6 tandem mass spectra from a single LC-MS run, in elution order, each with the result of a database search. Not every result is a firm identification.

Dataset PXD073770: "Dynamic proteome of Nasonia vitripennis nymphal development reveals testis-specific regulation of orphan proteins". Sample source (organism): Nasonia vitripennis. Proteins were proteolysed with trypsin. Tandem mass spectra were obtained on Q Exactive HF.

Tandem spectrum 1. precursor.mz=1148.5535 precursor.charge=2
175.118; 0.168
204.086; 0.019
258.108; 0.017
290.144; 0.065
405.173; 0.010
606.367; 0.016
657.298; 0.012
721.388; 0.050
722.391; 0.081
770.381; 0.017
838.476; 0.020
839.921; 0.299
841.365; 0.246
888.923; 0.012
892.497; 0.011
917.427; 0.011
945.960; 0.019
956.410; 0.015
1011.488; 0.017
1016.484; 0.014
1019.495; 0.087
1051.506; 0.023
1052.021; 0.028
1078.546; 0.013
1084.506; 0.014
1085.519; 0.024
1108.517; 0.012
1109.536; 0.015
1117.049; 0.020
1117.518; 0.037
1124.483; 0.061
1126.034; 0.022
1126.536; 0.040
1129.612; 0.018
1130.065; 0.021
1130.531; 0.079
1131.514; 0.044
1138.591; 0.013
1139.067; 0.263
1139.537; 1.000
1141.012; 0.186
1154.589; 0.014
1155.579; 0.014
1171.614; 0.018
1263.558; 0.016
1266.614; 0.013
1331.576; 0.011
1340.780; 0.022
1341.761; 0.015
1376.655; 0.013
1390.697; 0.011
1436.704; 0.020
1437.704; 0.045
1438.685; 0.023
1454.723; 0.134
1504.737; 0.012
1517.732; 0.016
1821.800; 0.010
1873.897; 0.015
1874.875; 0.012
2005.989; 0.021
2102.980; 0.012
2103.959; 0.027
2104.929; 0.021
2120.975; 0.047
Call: QEFPDATIIRPADTYGTEDR picked at isotope +1 (confidence 0.90)
Modified residues: none | Bond coverage: 7 of 19
Fragment assignments: 175.118: y1 +R | 290.144: y2 +D | 841.365: y7 | 1124.483: y10 +PAD | 839.921: y15^2 | 945.960: y17^2 +PD | 1019.495: y18^2 +F | 258.108: b2 +QE | 405.173: b3 +F | 1171.614: b10 | 1454.723: b13 +PAD | 2120.975: b19 | 1263.558: y11-17 | 888.923: y16-17^2 | 1873.897: y17-17 | 1154.589: b10-17 | 1436.704: b13-18 | 1437.704: b13-17 | 2103.959: b19-17 | 1139.537: prec-17^2

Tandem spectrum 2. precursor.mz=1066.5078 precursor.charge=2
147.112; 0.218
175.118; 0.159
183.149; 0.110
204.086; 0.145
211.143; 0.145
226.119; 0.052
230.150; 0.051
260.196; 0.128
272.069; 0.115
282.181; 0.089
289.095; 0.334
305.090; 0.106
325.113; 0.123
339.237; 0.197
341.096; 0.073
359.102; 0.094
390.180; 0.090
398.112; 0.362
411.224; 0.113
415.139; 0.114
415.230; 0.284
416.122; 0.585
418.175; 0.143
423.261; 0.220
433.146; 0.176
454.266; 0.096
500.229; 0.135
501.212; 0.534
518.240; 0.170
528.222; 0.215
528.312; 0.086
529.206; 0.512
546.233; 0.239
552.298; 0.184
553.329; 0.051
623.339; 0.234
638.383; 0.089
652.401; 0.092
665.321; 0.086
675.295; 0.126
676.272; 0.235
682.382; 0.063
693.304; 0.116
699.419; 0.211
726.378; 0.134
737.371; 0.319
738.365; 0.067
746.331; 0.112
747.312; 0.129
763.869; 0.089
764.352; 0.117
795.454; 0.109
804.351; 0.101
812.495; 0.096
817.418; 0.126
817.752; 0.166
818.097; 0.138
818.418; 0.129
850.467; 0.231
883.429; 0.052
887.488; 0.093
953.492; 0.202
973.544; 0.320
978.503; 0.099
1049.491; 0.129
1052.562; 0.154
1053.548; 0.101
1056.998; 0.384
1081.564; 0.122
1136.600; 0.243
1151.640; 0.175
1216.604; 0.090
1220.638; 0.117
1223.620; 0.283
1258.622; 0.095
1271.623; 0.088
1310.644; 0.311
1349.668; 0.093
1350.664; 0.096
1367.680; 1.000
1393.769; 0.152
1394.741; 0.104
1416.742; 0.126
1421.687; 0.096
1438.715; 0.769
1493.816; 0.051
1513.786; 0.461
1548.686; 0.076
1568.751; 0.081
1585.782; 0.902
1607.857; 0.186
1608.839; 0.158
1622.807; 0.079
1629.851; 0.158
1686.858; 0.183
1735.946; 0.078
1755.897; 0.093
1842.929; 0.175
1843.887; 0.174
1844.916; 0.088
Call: QC(+57.02)SGIFAGSSASQLNAEYLK picked at isotope +1 (confidence 0.99)
Modified residues: carbamidomethylation on C2 | Bond coverage: 16 of 19
Fragment assignments: 147.112: y1 +K | 260.196: y2 +L | 423.261: y3 +Y | 552.298: y4 +E | 623.339: y5 +A | 737.371: y6 +N | 850.467: y7 +L | 1136.600: y10 +ASQ | 1223.620: y11 +S | 1310.644: y12 +S | 1367.680: y13 +G | 1438.715: y14 +A | 1585.782: y15 +F | 1755.897: y17 +GI | 1842.929: y18 +S | 289.095: b2 +QC(+57.02) | 433.146: b4 +SG | 546.233: b5 +I | 693.304: b6 +F | 764.352: b7 +A | 1349.668: y13-18 | 1350.664: y13-17 | 1421.687: y14-17 | 1568.751: y15-17 | 272.069: b2-17 | 359.102: b3-17 | 415.139: b4-18 | 416.122: b4-17 | 528.222: b5-18 | 529.206: b5-17 | 675.295: b6-18 | 676.272: b6-17 | 746.331: b7-18 | 747.312: b7-17 | 518.240: a5 | 1056.998: prec-18^2 | 305.090: int. C(+57.02)SG | 418.175: int. C(+57.02)SGI

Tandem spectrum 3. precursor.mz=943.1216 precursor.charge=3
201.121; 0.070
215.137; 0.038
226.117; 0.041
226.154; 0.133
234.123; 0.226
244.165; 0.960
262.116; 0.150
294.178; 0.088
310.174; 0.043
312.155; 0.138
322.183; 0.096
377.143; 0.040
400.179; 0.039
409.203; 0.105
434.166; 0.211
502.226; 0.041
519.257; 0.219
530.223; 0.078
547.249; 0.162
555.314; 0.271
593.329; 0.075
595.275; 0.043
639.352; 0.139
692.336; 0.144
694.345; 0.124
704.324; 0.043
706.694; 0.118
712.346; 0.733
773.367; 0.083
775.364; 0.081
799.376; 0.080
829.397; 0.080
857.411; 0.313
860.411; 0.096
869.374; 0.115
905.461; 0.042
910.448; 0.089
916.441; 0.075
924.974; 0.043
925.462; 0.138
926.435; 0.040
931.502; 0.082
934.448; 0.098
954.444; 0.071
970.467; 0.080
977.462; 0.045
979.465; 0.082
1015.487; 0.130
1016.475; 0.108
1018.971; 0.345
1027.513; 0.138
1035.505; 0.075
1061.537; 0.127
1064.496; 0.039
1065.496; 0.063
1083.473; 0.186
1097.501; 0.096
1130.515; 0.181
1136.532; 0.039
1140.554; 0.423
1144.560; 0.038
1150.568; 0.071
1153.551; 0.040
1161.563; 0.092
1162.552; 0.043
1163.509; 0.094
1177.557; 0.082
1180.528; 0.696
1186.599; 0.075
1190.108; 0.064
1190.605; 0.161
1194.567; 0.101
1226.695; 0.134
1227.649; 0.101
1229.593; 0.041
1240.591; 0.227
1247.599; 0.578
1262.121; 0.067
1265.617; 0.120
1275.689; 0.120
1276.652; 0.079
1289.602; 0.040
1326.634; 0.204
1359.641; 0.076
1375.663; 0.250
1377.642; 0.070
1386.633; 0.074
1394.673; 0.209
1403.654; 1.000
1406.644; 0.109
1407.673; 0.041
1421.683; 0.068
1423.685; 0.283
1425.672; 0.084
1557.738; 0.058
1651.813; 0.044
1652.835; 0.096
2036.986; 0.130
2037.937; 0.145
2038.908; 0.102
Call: NFDGLPPERDVYPPVDAGNSMPVDPK picked at isotope +1 (confidence 0.99)
Modified residues: none | Bond coverage: 13 of 25
Fragment assignments: 244.165: y2 +PK | 555.314: y5 +PVD | 1015.487: y10 | 1130.515: y11 +D | 1229.593: y12 +V | 1326.634: y13 +P | 1423.685: y14 +P | 712.346: y14^2 | 1140.554: y21^2 | 262.116: b2 +NF | 377.143: b3 +D | 434.166: b4 +G | 547.249: b5 +L | 1240.591: b11 | 1403.654: b12 +Y | 799.376: b14^2 +PP | 970.467: b18^2 | 1136.532: b21^2 +NSM | 226.154: y2-18 | 926.435: y9-18 | 1406.644: y14-17 | 530.223: b5-17 | 1386.633: b12-17 | 1018.971: b19-17^2 | 234.123: a2 | 519.257: a5 | 1375.663: a12 | 312.155: int. PVD

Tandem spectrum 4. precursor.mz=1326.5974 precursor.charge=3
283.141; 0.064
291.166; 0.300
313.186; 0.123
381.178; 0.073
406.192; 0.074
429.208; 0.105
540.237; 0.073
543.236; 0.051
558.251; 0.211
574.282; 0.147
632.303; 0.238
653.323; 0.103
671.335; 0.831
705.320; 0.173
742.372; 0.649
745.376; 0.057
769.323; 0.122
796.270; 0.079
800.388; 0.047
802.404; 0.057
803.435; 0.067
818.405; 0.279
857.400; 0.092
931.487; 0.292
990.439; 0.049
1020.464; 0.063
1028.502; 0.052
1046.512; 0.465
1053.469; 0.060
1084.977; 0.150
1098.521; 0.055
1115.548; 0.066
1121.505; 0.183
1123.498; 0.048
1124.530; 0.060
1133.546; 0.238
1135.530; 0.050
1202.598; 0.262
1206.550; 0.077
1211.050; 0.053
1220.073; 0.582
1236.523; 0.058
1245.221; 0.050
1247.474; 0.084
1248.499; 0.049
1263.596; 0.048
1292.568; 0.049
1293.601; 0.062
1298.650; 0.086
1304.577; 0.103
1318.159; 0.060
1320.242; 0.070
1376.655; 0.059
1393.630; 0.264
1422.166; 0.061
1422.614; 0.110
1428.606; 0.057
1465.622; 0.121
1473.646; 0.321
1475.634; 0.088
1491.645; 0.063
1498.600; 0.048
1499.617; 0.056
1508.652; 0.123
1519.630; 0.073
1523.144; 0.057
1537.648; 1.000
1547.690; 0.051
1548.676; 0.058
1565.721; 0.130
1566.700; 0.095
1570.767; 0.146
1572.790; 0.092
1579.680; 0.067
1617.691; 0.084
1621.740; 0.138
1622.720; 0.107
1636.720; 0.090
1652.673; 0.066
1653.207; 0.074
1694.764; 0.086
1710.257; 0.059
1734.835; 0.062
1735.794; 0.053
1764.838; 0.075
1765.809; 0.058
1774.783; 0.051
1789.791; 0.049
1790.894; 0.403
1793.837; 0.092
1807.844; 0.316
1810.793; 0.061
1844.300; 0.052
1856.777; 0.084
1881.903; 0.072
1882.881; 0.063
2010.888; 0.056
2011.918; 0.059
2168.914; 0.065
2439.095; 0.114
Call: GADGKEFLLDSPYGDELPSKGFDPGM(+15.99)DTYDAPPADGSK picked at isotope +2 (confidence 0.80); GADGKEFLLDSPYGDELPSKGFDP(+15.99)GMDTYDAPPADGSK picked at isotope +2 (confidence 0.15)
The site of the modification is ambiguous.
Fragment assignments (top candidate): 291.166: y3 +GSK | 406.192: y4 +D | 574.282: y6 +PA | 671.335: y7 +P | 742.372: y8 +A | 857.400: y9 +D | 1020.464: y10 +Y | 1121.505: y11 +T | 1236.523: y12 +D | 1537.648: y15 +PGM(+15.99) | 769.323: y15^2 | 1652.673: y16 +D | 1856.777: y18 +GF | 2168.914: y21 +PSK | 1084.977: y21^2 | 1465.622: y28^2 | 1523.144: y29^2 +D | 1579.680: y30^2 +L | 429.208: b5 | 558.251: b6 +E | 705.320: b7 +F | 818.405: b8 +L | 931.487: b9 +L | 1046.512: b10 +D | 1133.546: b11 +S | 1565.721: b15 | 1694.764: b16 +E | 1807.844: b17 +L | 2439.095: b23 | 1220.073: b23^2 | 1617.691: b30^2 | 1653.207: b31^2 +A | 653.323: y7-18 | 1473.646: y15-64 | 1519.630: y15-18 | 540.237: b6-18 | 800.388: b8-18 | 1028.502: b10-18 | 1115.548: b11-18 | 1376.655: b13-17 | 1547.690: b15-18 | 1548.676: b15-17 | 1211.050: b23-18^2 | 1320.242: prec-17^3 | 313.186: int. PSK | 381.178: int. DAPP | 632.303: int. PSKGFD

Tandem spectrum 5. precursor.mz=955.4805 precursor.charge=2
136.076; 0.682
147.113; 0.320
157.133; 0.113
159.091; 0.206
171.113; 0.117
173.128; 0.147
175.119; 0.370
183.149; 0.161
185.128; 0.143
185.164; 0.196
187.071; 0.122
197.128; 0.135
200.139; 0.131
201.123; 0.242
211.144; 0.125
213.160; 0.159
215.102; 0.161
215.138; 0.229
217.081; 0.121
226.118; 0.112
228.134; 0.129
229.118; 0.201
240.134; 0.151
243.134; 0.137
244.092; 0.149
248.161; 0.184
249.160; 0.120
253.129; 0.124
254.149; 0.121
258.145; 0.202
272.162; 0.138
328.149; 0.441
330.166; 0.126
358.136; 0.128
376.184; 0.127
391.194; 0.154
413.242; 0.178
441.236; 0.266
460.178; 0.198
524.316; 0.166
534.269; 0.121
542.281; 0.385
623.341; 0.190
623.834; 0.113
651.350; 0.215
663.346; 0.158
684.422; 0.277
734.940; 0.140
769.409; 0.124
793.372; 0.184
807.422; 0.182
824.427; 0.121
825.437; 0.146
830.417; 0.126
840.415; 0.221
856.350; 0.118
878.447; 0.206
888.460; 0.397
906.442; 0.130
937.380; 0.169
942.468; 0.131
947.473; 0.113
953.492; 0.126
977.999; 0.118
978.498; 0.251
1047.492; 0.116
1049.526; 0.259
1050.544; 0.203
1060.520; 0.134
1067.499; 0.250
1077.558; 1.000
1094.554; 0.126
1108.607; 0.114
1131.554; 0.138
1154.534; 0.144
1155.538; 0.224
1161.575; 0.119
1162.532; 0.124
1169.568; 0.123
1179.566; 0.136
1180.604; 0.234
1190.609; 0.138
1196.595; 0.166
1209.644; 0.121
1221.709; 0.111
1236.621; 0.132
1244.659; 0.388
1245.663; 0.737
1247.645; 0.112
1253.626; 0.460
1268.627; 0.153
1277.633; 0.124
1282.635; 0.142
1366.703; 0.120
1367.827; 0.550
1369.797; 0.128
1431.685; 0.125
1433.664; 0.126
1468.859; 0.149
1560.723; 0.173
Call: LAGGEN(+0.98)LGFNNAVFLSER picked at isotope +1 (confidence 0.75); LAGGENLGFNNAVFLSER picked at isotope +2 (confidence 0.10); none of these (confidence 0.15)
The 1 Da shift has two readings: isotope or deamidation.
Fragment assignments (top candidate): 175.119: y1 +R | 391.194: y3 +SE | 651.350: y5 +FL | 1049.526: y9 | 1196.595: y10 +F | 1253.626: y11 +G | 1366.703: y12 +L | 185.128: b2 +LA | 1179.566: y10-17 | 1236.621: y11-17 | 157.133: a2

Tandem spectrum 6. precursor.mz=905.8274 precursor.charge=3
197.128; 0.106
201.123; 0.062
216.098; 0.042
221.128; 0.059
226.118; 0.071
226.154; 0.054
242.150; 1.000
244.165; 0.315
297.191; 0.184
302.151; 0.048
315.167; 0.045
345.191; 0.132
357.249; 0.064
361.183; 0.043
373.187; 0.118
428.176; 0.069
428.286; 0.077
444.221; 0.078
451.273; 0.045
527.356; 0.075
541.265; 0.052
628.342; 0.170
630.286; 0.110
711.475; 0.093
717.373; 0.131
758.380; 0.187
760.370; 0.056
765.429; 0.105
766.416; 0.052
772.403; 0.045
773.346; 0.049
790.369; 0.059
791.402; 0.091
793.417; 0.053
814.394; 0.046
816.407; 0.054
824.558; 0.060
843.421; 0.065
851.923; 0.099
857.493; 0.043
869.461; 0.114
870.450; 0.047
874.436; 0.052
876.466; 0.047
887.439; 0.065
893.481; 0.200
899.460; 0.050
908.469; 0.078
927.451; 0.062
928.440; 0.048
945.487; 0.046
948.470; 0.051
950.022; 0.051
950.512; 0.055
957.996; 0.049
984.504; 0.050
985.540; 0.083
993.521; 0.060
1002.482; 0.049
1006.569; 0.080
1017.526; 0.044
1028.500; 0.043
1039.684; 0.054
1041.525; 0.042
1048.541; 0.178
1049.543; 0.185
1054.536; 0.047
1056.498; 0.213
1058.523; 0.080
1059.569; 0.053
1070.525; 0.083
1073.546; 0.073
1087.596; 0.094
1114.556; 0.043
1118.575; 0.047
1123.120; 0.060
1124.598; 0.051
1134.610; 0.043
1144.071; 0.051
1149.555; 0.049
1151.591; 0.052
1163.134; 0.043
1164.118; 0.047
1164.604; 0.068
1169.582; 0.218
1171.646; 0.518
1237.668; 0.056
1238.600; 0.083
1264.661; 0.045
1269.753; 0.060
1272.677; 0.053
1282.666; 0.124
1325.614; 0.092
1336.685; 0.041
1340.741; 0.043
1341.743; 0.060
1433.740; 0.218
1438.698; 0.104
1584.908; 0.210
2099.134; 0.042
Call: VAAMPAGFAGEKPFATENTLAIVALPK picked at isotope +1 (confidence 0.99)
Modified residues: none | Bond coverage: 16 of 26
Fragment assignments: 244.165: y2 +PK | 357.249: y3 +L | 428.286: y4 +A | 527.356: y5 +V | 711.475: y7 +AI | 824.558: y8 +L | 1269.753: y12 | 1584.908: y15 +PFA | 950.022: y18^2 +GEK | 985.540: y19^2 +A | 1087.596: y21^2 +GF | 1123.120: y22^2 +A | 1171.646: y23^2 +P | 1272.677: y25^2 +AM | 242.150: b3 +VAA | 373.187: b4 +M | 816.407: b9 | 1002.482: b11 +GE | 226.154: y2-18 | 2099.134: y20-18 | 1163.134: y23-17^2 | 226.118: int. PAG | 315.167: int. GEK | 444.221: int. PAGFA